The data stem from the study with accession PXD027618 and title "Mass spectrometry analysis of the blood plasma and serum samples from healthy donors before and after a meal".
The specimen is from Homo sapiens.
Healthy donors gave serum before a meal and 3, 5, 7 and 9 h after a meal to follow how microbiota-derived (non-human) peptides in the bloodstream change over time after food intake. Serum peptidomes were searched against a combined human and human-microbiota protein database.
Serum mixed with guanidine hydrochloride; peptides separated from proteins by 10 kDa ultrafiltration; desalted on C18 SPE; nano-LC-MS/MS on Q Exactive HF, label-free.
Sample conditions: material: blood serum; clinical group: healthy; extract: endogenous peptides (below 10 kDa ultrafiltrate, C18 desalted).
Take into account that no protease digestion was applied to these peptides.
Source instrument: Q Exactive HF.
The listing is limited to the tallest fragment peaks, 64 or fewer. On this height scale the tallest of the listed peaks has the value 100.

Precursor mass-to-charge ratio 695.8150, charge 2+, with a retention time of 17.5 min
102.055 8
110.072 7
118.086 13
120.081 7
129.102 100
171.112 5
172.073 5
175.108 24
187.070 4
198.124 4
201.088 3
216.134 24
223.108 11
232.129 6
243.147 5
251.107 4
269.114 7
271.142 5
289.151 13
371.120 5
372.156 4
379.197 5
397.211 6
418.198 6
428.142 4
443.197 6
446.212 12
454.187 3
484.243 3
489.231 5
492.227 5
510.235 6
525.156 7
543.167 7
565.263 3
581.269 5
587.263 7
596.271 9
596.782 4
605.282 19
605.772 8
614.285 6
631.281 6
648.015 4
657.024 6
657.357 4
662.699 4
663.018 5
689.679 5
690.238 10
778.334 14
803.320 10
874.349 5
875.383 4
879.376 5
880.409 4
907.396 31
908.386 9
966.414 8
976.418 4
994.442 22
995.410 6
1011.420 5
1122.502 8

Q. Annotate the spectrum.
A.
269.114,y2
397.211,y3
484.243,y4
271.142,b2
443.197,b4
631.281,b6
778.334,b7
907.396,b8
454.187,b8 2+
994.442,b9
1122.502,b10
605.282,b11 2+
251.107,y2-H2O
379.197,y3-H2O
596.271,y5-NH3
372.156,y6-NH3 2+
976.418,b9-H2O
596.782,b11-NH3 2+
243.147,a2
102.055,imm. E
120.081,imm. F
908.386,b8 isotope

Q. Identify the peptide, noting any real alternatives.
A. NRGDSTFESKSY [99%]

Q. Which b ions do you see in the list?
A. b2, b4, b6, b7, b8, b9, b10 and b11.

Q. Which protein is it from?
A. Fibrinogen alpha chain (FGA, P02671), residues 590 to 601.

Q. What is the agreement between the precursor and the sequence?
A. theoretical_mz=695.8153; error=-0.4 ppm.